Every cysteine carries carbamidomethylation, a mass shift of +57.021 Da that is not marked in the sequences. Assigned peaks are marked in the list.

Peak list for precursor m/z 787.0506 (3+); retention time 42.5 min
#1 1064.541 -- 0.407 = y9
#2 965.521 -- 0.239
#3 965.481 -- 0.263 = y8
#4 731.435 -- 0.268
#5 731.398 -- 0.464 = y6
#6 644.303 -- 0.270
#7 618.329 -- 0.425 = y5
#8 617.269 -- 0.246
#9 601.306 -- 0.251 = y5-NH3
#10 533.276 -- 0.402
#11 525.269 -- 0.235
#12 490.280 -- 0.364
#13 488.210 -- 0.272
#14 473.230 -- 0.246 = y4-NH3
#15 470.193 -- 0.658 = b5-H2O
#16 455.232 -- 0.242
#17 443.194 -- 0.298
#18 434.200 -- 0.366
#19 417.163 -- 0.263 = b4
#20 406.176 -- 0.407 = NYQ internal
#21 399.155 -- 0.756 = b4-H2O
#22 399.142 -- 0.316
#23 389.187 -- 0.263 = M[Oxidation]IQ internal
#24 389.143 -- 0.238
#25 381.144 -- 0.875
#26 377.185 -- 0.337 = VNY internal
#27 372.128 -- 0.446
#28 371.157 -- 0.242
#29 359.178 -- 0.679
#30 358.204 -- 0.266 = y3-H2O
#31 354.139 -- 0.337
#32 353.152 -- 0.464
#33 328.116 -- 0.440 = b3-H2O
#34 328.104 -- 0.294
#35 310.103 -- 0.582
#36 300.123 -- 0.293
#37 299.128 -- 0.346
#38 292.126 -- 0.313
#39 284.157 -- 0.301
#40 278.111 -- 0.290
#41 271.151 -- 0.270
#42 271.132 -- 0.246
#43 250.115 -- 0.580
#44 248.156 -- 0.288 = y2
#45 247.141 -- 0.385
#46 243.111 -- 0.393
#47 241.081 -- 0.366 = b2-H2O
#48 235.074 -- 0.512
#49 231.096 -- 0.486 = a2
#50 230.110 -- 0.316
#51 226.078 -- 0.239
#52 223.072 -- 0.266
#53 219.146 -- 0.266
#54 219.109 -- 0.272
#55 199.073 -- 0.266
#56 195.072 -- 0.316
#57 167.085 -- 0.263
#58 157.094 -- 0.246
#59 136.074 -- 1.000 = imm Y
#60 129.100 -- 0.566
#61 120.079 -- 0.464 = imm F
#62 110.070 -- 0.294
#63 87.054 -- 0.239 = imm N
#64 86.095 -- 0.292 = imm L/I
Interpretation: EESAAFVGVNYQVSM[Oxidation]IQNQTK, strong, 90%
Modified residues: oxidation on M15; Chemical formula: C101H159N27O36S; Explained intensity: 37%; Bond coverage: 6 of 20; Termini: one end was not made by the enzyme; Order taken from the database: E1-A4, A5-Q12, S14-M15, Q17-Q19, T20-K21

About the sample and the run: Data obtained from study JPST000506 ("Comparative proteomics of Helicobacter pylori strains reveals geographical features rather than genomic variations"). The sample: organism: Helicobacter pylori. Peptides were produced with trypsin as the protease.